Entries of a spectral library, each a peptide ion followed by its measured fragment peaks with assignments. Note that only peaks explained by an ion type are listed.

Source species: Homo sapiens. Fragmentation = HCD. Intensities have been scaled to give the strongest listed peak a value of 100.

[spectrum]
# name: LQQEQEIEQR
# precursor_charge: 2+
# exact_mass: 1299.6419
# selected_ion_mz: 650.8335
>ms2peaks
175.120, 15.5 (y1)
225.125, 7.9 (b2-NH3)
240.100, 3.6 (QE-H2O internal)
242.151, 42.1 (b2)
258.111, 6.0 (QE internal)
303.181, 27.3 (y2)
370.211, 3.6 (b3)
386.171, 3.7 (QQE internal)
432.223, 28.8 (y3)
521.257, 21.6 (y8-H2O^2)
545.309, 19.4 (y4)
585.287, 18.0 (y9-H2O^2)
674.354, 23.4 (y5)
785.388, 4.9 (y6-NH3)
802.418, 37.0 (y6)
931.456, 40.5 (y7)
1041.496, 7.1 (y8-H2O)
1042.480, 32.5 (y8-NH3)
1059.514, 100.0 (y8)
Probability correct: 99%

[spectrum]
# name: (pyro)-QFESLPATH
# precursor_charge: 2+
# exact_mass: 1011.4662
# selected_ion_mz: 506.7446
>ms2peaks
110.072, 11.6 (imm. H)
120.082, 16.7 (imm. F)
156.078, 36.5 (y1)
169.098, 5.7 (PA internal)
199.073, 18.4 (ES-H2O internal)
201.125, 5.3 (SL internal)
213.112, 6.1 (y4^2)
217.083, 6.0 (ES internal)
231.114, 52.4 (a2)
239.116, 15.0 (y2-H2O)
257.126, 32.6 (y2)
259.110, 36.3 (b2)
270.147, 7.5 (PAT internal)
328.164, 7.5 (y3)
370.142, 6.1 (b3-H2O)
388.154, 13.8 (b3)
407.208, 14.1 (y4-H2O)
425.218, 100.0 (y4)
457.176, 22.0 (b4-H2O)
475.185, 11.5 (b4)
538.303, 12.1 (y5)
625.333, 12.5 (y6)
Probability correct: 99%

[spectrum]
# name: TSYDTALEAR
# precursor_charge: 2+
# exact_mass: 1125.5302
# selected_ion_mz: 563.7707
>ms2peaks
136.075, 76.7 (imm. Y)
161.091, 51.7 (a2)
175.119, 9.1 (y1)
189.086, 40.5 (b2)
223.107, 12.1 (SY-CO internal)
246.156, 26.6 (y2)
251.102, 11.7 (SY internal)
279.096, 11.2 (YD internal)
334.138, 10.9 (b3-H2O)
375.195, 23.9 (y3)
460.721, 8.6 (y8-H2O^2)
488.281, 27.1 (y4)
559.321, 39.9 (y5)
660.365, 100.0 (y6)
757.381, 10.7 (y7-H2O)
775.391, 92.5 (y7)
938.459, 79.7 (y8)
Probability correct: 99%